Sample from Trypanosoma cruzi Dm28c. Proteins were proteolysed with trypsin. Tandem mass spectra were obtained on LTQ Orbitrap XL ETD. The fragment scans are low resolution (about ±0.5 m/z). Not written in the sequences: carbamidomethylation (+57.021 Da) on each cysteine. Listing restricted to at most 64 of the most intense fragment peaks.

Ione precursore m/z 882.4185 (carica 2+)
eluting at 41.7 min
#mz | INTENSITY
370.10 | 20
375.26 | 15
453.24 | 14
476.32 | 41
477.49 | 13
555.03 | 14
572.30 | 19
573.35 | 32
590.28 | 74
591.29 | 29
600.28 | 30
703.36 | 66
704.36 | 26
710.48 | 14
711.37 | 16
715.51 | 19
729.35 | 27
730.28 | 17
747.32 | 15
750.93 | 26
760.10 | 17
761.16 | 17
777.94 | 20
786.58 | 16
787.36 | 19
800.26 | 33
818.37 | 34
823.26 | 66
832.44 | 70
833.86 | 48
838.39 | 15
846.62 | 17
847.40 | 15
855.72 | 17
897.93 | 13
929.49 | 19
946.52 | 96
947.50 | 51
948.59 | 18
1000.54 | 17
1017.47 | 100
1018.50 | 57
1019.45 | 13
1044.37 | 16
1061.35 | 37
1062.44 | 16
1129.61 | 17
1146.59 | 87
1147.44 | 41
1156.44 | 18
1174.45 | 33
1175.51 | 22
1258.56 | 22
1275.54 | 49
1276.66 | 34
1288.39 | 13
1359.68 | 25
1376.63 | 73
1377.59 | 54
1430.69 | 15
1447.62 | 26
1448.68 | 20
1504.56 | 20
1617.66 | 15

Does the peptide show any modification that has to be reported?
No, nothing to report.

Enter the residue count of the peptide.
Residues: 17.

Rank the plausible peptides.
SSAAATEEANELNTDLK, probability 99%

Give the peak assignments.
[(375.26, "y3"), (476.32, "y4"), (590.28, "y5"), (703.36, "y6"), (832.44, "y7"), (946.52, "y8"), (1017.47, "y9"), (1146.59, "y10"), (1275.54, "y11"), (1376.63, "y12"), (1447.62, "y13"), (760.10, "y14++"), (747.32, "b8"), (818.37, "b9"), (1061.35, "b11"), (1174.45, "b12"), (1288.39, "b13"), (1504.56, "b15"), (1617.66, "b16"), (572.30, "y5-H2O"), (929.49, "y8-NH3"), (1000.54, "y9-NH3"), (1258.56, "y11-NH3"), (1359.68, "y12-NH3"), (1430.69, "y13-NH3"), (715.51, "y13-H2O++"), (370.10, "b5-H2O"), (600.28, "b7-H2O"), (729.35, "b8-H2O"), (800.26, "b9-H2O"), (1044.37, "b11-NH3"), (1156.44, "b12-H2O"), (477.49, "y4 M+1"), (591.29, "y5 M+1"), (704.36, "y6 M+1"), (947.50, "y8 M+1"), (1018.50, "y9 M+1"), (1062.44, "b11 M+1"), (1147.44, "y10 M+1"), (1175.51, "b12 M+1"), (1276.66, "y11 M+1"), (1377.59, "y12 M+1"), (1448.68, "y13 M+1")]

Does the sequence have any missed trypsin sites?
Zero missed sites.